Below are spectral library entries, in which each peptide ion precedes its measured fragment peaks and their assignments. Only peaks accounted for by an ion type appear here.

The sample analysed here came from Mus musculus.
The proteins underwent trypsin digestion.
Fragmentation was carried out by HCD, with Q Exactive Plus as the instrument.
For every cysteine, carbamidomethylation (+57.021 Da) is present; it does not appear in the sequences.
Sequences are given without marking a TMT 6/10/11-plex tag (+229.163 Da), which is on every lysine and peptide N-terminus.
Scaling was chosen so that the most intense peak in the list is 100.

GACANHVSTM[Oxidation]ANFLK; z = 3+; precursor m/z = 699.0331
1) {110.07, 100.0%} imm(H)
2) {133.04, 4.5%} imm(C(cam))
3) {158.09, 2.4%} int. AN-CO
4) {159.11, 8.7%} int. VS-CO
5) {186.09, 2.7%} int. AN
6) {187.11, 6.8%} int. VS
7) {230.17, 31.4%} whole tag
8) {237.13, 4.0%} int. HV
9) {376.28, 38.2%} y_1
10) {412.19, 7.9%} b_6-NH3^2
11) {420.70, 66.5%} b_6^2
12) {461.72, 4.8%} b_7-NH3^2
13) {470.24, 15.4%} b_7^2
14) {489.36, 22.2%} y_2
15) {504.75, 8.9%} b_8-H2O^2
16) {513.75, 11.1%} b_8^2
17) {518.26, 9.3%} b_3
18) {555.27, 4.8%} b_9-H2O^2
19) {561.30, 4.3%} a_4
20) {589.30, 17.1%} b_4
21) {636.43, 14.6%} y_3
22) {675.34, 9.8%} a_5
23) {703.34, 87.9%} b_5
24) {750.47, 11.5%} y_4
25) {812.40, 2.4%} a_6
26) {821.51, 14.3%} y_5
27) {840.40, 11.6%} b_6
28) {904.54, 7.3%} y_6-CH4SO
29) {939.47, 4.4%} b_7
30) {1005.59, 5.9%} y_7-CH4SO
31) {1092.62, 17.1%} y_8-CH4SO
32) {1156.62, 2.3%} y_8
ID confidence: 99%

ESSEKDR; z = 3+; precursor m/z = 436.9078
1) {102.05, 13.4%} imm(E)
2) {112.09, 10.3%} imm(R-NH3)
3) {158.09, 15.2%} y_1-NH3
4) {175.12, 100.0%} y_1
5) {230.17, 62.8%} whole tag
6) {324.20, 14.3%} y_3^2
7) {331.22, 5.5%} a_1
8) {359.21, 12.3%} b_1
9) {430.90, 9.2%} parent-H2O^3
10) {446.24, 6.8%} b_2
11) {475.76, 14.9%} y_6^2
12) {510.29, 12.2%} b_5^2
13) {515.26, 5.6%} b_3-H2O
14) {533.27, 5.3%} b_3
15) {567.80, 35.8%} b_6^2
16) {662.32, 8.1%} b_4
ID confidence: 98%